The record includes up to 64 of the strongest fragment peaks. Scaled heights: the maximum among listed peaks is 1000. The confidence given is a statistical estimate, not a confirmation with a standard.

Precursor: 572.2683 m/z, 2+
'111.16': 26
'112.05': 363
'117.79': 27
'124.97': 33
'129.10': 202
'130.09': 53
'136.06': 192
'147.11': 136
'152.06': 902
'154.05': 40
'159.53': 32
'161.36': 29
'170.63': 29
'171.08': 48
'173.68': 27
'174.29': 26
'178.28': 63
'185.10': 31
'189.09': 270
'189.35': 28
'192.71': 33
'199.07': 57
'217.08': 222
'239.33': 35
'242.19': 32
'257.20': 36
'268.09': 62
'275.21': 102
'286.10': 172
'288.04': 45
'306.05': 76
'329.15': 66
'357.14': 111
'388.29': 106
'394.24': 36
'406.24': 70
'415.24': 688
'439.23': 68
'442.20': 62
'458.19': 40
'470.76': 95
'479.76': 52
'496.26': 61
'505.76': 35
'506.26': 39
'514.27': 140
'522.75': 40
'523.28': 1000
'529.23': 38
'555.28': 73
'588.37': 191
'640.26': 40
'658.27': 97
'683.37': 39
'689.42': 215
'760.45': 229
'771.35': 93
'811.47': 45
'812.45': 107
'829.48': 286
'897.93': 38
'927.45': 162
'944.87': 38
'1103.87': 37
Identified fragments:
147.11 → y1
275.21 → y2
388.29 → y3
588.37 → y5
689.42 → y6
760.45 → y7
927.45 → y8
217.08 → b2
129.10 → y1-H2O
130.09 → y1-NH3
257.20 → y2-H2O
829.48 → y8-H3PO4
415.24 → y8-H3PO4++
479.76 → y9-H3PO4++
199.07 → b2-H2O
286.10 → b3-H3PO4
357.14 → b4-H3PO4
458.19 → b5-H3PO4
529.23 → b6-H3PO4
658.27 → b7-H3PO4
771.35 → b8-H3PO4
189.09 → a2
523.28 → precursor-H3PO4++
242.19 → int. IK
Best hit: SES[Phospho]ATAEIKK
Posterior probability: 99%
Mods: phosphorylation on S3 | Elemental formula: C44H79N12O21P | Share of listed intensity explained: 58%

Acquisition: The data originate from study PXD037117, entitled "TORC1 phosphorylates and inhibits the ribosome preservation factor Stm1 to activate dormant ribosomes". The study's record names Saccharomyces cerevisiae and Homo sapiens. Sample conditions: extract: phosphopeptides (Fe(III)-IMAC enrichment). Measured on Orbitrap Fusion Lumos.